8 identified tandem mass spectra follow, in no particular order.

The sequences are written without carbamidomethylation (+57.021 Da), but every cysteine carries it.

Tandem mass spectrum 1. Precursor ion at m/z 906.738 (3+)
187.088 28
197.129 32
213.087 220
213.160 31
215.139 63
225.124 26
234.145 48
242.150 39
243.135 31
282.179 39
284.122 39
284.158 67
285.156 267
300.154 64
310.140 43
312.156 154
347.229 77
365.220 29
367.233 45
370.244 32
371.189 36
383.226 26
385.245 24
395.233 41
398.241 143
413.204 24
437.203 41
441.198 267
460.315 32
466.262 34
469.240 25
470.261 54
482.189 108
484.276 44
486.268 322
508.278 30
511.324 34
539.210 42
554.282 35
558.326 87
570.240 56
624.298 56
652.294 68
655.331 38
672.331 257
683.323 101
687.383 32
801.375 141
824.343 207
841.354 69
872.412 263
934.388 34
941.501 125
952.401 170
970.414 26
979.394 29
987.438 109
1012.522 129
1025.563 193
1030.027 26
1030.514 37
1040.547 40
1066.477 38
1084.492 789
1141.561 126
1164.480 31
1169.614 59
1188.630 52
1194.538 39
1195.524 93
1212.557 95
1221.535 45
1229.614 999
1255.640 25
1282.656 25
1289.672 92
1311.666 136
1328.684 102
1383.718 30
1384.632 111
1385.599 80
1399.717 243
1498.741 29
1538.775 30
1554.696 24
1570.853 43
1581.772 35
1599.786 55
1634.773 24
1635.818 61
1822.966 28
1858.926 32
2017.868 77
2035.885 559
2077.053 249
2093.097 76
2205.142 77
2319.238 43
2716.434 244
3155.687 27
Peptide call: ELPDVEPPDGDGIGDQPDAEGEPVDR, 0.90
Modified residues: none | Protein match: DUF5709 domain-containing protein (SRIMR7_36685, A0ABY3ZE97) | Observed mass: 2717.192 Da | Stretches of unproven order: E1-L2, P3-V5, P7-D11, I13-D15, G21-E22, P23-R26
Peak labels: 215.139 = a2+, 225.124 = b2-H2O+, 243.135 = b2+, 284.122 = int. PDA, 310.140 = int. PPD, 312.156 = int. PDV, 437.203 = b4-H2O+, 441.198 = int. PDVE, 469.240 = y4-NH3+, 482.189 = int. PPDGD, 486.268 = y4+, 539.210 = int. PPDGDG, 554.282 = b5+, 655.331 = a6+, 672.331 = y6+, 683.323 = b6+, 801.375 = y7+, 872.412 = y8+, 970.414 = y9-NH3+, 987.438 = y9+, 1066.477 = y10-H2O+, 1084.492 = y10+, 1194.538 = y11-H2O+, 1195.524 = y11-NH3+, 1212.557 = y11+, 1221.535 = b12+, 1554.696 = y15+, 2017.868 = y20-H2O+, 2035.885 = y20+

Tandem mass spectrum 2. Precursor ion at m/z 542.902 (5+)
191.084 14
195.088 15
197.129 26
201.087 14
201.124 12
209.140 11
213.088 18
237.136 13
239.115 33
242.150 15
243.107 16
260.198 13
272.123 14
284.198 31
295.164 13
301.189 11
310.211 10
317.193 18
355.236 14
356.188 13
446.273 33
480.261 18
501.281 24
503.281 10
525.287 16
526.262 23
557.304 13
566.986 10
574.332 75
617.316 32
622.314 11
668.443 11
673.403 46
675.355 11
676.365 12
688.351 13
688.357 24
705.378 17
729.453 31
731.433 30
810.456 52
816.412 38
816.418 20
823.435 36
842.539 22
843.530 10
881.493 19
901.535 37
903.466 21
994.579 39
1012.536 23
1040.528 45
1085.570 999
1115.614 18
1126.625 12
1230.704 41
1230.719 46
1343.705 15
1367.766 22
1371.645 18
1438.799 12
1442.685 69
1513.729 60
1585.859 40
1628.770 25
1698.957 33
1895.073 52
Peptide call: THLQHAQPVLFAHHVLAHVQALSR, 0.99
Modified residues: none | Protein match: Argininosuccinate lyase (argH, A0ABY3ZA43) | Observed mass: 2709.474 Da | Stretches of unproven order: T1-H2, L3-Q4, P8-V9, H14-V15, A21-R24
Peak labels: 239.115 = b2+, 284.198 = int. VLA, 310.211 = int. PVL, 446.273 = y4+, 480.261 = b4+, 557.304 = y5-NH3+, 566.986 = y15+++, 574.332 = y5+, 617.316 = b5+, 673.403 = y6+, 688.351 = b6+, 810.456 = y7+, 816.412 = b7+, 881.493 = y8+, 994.579 = y9+, 1012.536 = b9+, 1230.704 = y11+, 1343.705 = b12+, 1367.766 = y12+, 1438.799 = y13+, 1585.859 = y14+, 1698.957 = y15+, 1895.073 = y17+

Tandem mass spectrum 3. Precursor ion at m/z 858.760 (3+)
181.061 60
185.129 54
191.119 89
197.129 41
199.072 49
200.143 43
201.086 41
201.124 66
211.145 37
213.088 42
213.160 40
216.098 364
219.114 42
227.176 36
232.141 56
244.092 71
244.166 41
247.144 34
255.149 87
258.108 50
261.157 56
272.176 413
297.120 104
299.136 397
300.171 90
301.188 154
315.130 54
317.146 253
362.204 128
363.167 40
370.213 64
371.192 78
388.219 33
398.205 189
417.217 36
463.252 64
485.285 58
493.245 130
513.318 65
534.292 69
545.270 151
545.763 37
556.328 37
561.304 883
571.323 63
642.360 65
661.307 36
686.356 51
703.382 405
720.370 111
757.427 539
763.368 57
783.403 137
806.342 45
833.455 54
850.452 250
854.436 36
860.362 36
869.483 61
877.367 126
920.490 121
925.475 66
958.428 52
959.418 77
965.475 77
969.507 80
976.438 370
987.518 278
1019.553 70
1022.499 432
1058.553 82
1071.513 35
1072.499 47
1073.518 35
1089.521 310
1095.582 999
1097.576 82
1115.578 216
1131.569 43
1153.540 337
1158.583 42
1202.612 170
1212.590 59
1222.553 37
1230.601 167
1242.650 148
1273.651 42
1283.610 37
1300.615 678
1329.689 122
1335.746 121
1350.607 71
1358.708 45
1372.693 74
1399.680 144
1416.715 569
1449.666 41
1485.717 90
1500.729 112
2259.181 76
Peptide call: AFGSAENEAVILAADGAETPVPYGPK, 0.99
Modified residues: none | Protein match: Coenzyme A biosynthesis bifunctional protein CoaBC (coaBC, A0ABY3ZCN5) | Observed mass: 2573.258 Da | Stretches of unproven order: A1-F2, G3-S4, A5-E8, E18-T19, P20-V21, P22-Y23, P25-K26
Peak labels: 191.119 = a2+, 216.098 = int. GSA, 219.114 = b2+, 244.092 = int. ADG, 244.166 = y2+, 258.108 = int. AAD, 297.120 = int. AEN-H2O, 301.188 = y3+, 315.130 = int. AEN, 363.167 = b4+, 371.192 = int. LAAD, 417.217 = int. VPYG, 561.304 = y5+, 757.427 = y7+, 806.342 = b8+, 877.367 = b9+, 958.428 = b10-H2O+, 959.418 = b10-NH3+, 969.507 = y9-H2O+, 976.438 = b10+, 987.518 = y9+, 1058.553 = y10+, 1071.513 = b11-H2O+, 1072.499 = b11-NH3+, 1089.521 = b11+, 1097.576 = y11-H2O+, 1115.578 = y11+, 1202.612 = b12+, 1212.590 = y12-H2O+, 1230.601 = y12+, 1273.651 = b13+, 1372.693 = y14+

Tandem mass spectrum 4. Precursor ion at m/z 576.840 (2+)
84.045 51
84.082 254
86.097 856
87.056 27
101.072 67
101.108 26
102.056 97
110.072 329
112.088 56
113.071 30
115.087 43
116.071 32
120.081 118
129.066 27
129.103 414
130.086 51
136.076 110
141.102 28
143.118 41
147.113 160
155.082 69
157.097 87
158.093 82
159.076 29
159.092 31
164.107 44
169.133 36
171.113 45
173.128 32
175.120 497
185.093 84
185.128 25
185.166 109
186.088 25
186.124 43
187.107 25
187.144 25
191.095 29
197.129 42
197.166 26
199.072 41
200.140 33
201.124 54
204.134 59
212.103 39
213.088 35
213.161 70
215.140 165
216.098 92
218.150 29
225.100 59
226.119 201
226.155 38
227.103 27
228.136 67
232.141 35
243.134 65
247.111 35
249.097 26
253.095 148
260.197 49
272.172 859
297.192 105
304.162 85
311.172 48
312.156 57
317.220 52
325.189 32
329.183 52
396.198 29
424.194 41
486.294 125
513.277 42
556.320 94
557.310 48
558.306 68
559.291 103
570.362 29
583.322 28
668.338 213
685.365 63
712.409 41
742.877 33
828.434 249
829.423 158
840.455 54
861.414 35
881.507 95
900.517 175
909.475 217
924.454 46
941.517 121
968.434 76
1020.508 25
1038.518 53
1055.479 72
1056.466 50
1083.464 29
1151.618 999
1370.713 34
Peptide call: KLSQLPVDPR, 0.90
Modified residues: none | Protein match: ATP-dependent RNA helicase HrpB (hrpB1, A0ABY3Z524) | Observed mass: 1151.665 Da | Stretches of unproven order: K1-L5, P6-D8
Peak labels: 84.045 = imm(Q-NH3), 84.082 = imm(K-NH3), 86.097 = imm(L/I), 101.072 = imm(Q), 101.108 = a1+, 112.088 = imm(R-NH3), 158.093 = y1-NH3+, 175.120 = y1+, 272.172 = y2+, 311.172 = int. LSQ-H2O, 312.156 = int. PVD, 329.183 = int. LSQ, 570.362 = b5+, 583.322 = y5+, 881.507 = b8+

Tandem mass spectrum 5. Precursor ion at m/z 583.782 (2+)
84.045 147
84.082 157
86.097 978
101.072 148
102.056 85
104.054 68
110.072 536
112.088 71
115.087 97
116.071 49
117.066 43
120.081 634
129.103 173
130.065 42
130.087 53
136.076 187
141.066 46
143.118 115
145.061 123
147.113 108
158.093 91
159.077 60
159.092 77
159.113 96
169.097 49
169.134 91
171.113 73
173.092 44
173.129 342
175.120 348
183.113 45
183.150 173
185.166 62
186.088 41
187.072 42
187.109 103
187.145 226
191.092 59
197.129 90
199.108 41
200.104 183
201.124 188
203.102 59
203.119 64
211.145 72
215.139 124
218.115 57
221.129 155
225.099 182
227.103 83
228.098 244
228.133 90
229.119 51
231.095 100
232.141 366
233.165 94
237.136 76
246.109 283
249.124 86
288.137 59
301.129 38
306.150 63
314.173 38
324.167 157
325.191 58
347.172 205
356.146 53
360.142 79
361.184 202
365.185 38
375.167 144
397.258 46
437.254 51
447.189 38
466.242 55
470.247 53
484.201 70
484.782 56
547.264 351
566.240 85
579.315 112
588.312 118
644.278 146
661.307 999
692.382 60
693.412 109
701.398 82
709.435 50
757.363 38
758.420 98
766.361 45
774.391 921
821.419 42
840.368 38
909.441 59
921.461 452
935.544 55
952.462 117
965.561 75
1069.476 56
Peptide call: SGTFLNWEGR, 0.99
Modified residues: none | Protein match: NADH-quinone oxidoreductase (nqo5, A0ABY3Z3B9) | Observed mass: 1165.549 Da | Stretches of unproven order: S1-G2
Peak labels: 84.045 = imm(E-H2O), 86.097 = imm(L/I), 102.056 = imm(E), 112.088 = imm(R-NH3), 117.066 = a2+, 120.081 = imm(F), 141.066 = int. GT-H2O, 145.061 = b2+, 158.093 = y1-NH3+, 159.077 = int. GT, 159.092 = imm(W), 175.120 = y1+, 187.072 = int. EG, 218.115 = a3+, 221.129 = int. TF-CO, 228.098 = b3-H2O+, 228.133 = int. LN, 232.141 = y2+, 246.109 = b3+, 249.124 = int. TF, 301.129 = int. NW, 361.184 = y3+, 375.167 = b4-H2O+, 547.264 = y4+, 644.278 = y5-NH3+, 661.307 = y5+, 757.363 = y6-NH3+, 774.391 = y6+, 921.461 = y7+

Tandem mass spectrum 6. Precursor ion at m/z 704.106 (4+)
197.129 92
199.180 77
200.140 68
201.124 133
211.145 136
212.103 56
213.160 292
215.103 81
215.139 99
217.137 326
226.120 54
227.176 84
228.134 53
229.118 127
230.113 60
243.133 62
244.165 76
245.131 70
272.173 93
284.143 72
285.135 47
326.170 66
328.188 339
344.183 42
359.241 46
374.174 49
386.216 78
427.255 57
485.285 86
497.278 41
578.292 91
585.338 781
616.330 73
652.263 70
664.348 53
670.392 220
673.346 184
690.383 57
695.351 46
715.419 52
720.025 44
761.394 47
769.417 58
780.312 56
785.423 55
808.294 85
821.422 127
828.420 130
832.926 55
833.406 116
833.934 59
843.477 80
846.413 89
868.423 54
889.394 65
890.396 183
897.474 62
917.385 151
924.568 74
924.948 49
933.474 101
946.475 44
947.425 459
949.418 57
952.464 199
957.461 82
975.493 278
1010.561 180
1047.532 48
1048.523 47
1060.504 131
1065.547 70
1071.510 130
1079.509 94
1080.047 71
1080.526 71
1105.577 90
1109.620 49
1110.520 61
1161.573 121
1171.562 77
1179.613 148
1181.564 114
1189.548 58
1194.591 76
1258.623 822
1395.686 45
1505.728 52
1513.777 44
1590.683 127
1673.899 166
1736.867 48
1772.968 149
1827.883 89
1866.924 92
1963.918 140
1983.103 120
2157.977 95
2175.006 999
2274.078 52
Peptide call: VIVDIVPNHTSDQHPWFQDPELAR, 0.98
Modified residues: none | Protein match: Oligo-1,6-glucosidase (malL2, A0ABY3Z7R1) | Observed mass: 2812.395 Da | Stretches of unproven order: V1-I2, V3-D4, P7-N8, H9-Q13, Q18-D19, P20-E21, L22-R24
Peak labels: 213.160 = b2+, 328.188 = int. IVD, 359.241 = y3+, 427.255 = b4+, 485.285 = b9-H2O++, 585.338 = y5+, 828.420 = y7+, 975.493 = y8+, 1048.523 = b18-H2O++, 1161.573 = y9+, 1258.623 = y10+, 1395.686 = y11+, 1505.728 = y12-H2O+, 1963.918 = y16+, 2157.977 = y18-NH3+, 2175.006 = y18+, 2274.078 = y19+

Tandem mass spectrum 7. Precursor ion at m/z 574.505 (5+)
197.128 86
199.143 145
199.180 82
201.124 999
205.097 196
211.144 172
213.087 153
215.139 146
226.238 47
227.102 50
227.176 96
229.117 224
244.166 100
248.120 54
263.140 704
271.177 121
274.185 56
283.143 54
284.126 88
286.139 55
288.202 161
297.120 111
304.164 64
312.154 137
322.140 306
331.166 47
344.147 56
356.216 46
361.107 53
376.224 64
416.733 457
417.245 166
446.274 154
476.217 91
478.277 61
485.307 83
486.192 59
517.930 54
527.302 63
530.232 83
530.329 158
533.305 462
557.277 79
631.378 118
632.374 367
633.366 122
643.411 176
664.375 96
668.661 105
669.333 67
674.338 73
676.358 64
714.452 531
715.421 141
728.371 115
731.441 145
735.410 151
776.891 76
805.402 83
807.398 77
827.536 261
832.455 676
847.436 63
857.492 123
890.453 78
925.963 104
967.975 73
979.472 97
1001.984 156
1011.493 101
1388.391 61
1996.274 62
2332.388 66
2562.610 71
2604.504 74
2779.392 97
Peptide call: DLGATVHIGHAAAHLAEDATSVVVSSAIR, 0.90
Modified residues: none | Protein match: UDP-N-acetylmuramate--L-alanine ligase (murC, A0ABY3YWV4) | Observed mass: 2867.489 Da | Stretches of unproven order: D1-L2, A4-H14, L15-D18, T20-V22, S26-A27, I28-R29
Peak labels: 201.124 = a2+, 229.117 = b2+, 271.177 = y2-NH3+, 286.139 = b3+, 288.202 = y2+, 446.274 = y4+, 533.305 = y5+, 632.374 = y6+, 676.358 = b14++, 731.441 = y7+, 890.453 = b18++, 925.963 = b19++

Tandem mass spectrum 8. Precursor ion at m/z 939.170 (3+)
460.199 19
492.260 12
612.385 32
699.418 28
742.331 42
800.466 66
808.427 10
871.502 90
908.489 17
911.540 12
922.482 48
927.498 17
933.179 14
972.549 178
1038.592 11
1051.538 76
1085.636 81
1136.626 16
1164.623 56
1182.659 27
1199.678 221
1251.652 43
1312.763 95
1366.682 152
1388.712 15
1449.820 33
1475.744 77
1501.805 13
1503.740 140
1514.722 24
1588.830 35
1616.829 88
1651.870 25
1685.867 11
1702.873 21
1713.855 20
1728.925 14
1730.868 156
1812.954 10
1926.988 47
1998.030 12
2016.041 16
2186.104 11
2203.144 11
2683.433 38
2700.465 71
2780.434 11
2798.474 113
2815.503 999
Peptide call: DGMRPGQPVLISDHLNLTATSPIVGAR, 0.99
Modified residues: none | Protein match: Purine nucleoside phosphorylase (punA, A0ABY3Z032) | Observed mass: 2814.488 Da | Stretches of unproven order: G2-R4, P5-Q7, P8-L10, P22-R27
Peak labels: 460.199 = b4+, 612.385 = y6+, 699.418 = y7+, 742.331 = b7+, 800.466 = y8+, 871.502 = y9+, 922.482 = b17++, 972.549 = y10+, 1051.538 = b10+, 1085.636 = y11+, 1136.626 = a11+, 1164.623 = b11+, 1182.659 = y12-NH3+, 1199.678 = y12+, 1251.652 = b12+, 1312.763 = y13+, 1366.682 = b13+, 1449.820 = y14+, 1475.744 = a14+, 1503.740 = b14+, 1588.830 = a15+, 1616.829 = b15+, 1651.870 = y16+, 1702.873 = a16+, 1713.855 = b16-NH3+, 1730.868 = b16+, 1926.988 = b18-H2O+, 1998.030 = b19-H2O+, 2016.041 = b19+, 2186.104 = b21-H2O+, 2683.433 = y26-NH3+, 2700.465 = y26+, 2815.503 = parent+

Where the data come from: Sampled organism(s): Streptomyces rimosus subsp. rimosus. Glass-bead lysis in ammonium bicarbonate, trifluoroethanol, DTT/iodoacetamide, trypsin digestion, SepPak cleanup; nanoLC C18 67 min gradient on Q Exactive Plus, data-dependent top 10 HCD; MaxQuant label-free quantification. Protease for the digest: trypsin. Fragment m/z values are singly charged equivalents where a charge could be assigned, and as recorded otherwise.